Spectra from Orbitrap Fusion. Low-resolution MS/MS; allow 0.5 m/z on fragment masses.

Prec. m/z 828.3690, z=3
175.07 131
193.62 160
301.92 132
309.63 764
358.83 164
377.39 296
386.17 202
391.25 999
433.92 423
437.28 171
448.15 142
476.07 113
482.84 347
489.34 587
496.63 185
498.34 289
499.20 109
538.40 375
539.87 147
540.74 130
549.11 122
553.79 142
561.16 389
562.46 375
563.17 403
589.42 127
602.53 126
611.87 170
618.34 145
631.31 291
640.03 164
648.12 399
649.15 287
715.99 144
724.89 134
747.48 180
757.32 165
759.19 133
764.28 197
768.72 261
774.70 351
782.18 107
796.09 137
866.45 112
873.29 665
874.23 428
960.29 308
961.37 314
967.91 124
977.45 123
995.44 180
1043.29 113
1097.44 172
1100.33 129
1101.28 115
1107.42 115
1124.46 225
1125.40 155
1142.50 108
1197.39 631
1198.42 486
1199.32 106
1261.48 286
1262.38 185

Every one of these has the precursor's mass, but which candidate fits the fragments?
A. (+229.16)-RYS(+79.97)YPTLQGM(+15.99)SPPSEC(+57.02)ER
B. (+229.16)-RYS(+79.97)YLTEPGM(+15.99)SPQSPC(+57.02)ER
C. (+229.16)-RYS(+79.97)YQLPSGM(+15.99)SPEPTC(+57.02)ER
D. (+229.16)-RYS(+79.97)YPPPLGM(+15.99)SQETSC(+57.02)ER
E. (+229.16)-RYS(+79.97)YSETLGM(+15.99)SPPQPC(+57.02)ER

B
Matched b and y ions stand at 10 for A, 18 for B, 9 for C, 9 for D and 10 for E.

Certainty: secure, 99%
Fragment matches: 175.07: y1; 561.16: y4; 648.12: y5; 873.29: y7; 437.28: y7^2+; 960.29: y8; 1107.42: y9; 1261.48: y11; 631.31: y11^2+; 967.91: y16^2+; 386.17: b1; 193.62: b1^2+; 549.11: b2; 358.83: b3^2+; 496.63: b5^2+; 611.87: b7^2+; 759.19: y6-NH3; 618.34: b3-H3PO4; 309.63: b3-H3PO4^2+; 391.25: b4-H3PO4^2+; 448.15: b5-H3PO4^2+; 995.44: b6-H3PO4; 498.34: b6-H3PO4^2+; 1124.46: b7-H3PO4; 563.17: b7-H3PO4^2+; 640.03: b9-H3PO4^2+; 757.32: b11-H3PO4^2+; 961.37: b15-H3PO4^2+; 874.23: y7 isotope; 1125.40: b7-H3PO4 isotope; 1262.38: y11 isotope